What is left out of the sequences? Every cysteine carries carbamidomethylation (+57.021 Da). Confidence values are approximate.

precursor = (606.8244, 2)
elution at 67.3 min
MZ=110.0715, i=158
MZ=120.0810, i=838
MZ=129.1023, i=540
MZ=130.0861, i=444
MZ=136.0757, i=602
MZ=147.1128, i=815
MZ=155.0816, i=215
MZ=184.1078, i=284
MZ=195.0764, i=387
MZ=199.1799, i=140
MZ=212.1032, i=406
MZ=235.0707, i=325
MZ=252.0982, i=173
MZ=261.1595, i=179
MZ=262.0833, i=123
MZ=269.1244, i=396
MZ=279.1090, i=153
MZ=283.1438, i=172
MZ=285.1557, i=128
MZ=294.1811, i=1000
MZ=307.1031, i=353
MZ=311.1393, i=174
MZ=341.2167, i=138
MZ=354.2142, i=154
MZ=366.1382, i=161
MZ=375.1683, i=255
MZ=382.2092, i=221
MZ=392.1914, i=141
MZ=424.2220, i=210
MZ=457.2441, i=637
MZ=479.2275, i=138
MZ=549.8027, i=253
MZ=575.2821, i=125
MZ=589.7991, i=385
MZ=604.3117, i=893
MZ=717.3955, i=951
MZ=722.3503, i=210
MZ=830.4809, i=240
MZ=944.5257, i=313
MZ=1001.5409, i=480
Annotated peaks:
147.1128: y1 +K
294.1811: y2 +F
457.2441: y3 +Y
604.3117: y4 +F
717.3955: y5 +L
830.4809: y6 +I
944.5257: y7 +N
1001.5409: y8 +G
549.8027: y9++ +P
212.1032: b2 +NP
269.1244: b3 +G
129.1023: y1-H2O
130.0861: y1-NH3
195.0764: b2-NH3
252.0982: b3-NH3
366.1382: b4-NH3
479.2275: b5-NH3
184.1078: a2
155.0816: int. PG
261.1595: int. LF
283.1438: int. FY-CO
285.1557: int. GNI
311.1393: int. FY
341.2167: int. NIL
382.2092: int. PGNI
424.2220: int. LFY
120.0810: F immonium
136.0757: Y immonium
Candidate: NPGNILFYFK (confident, 99%)
Modifications: none
Elemental formula: C60H85N13O14
Monoisotopic mass: 1211.6339 Da
Mass error: +0.3 ppm
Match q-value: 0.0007
Cleavage: one end was not made by the enzyme
Residues whose order the peaks leave open: none

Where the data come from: Proteolysis was carried out with trypsin.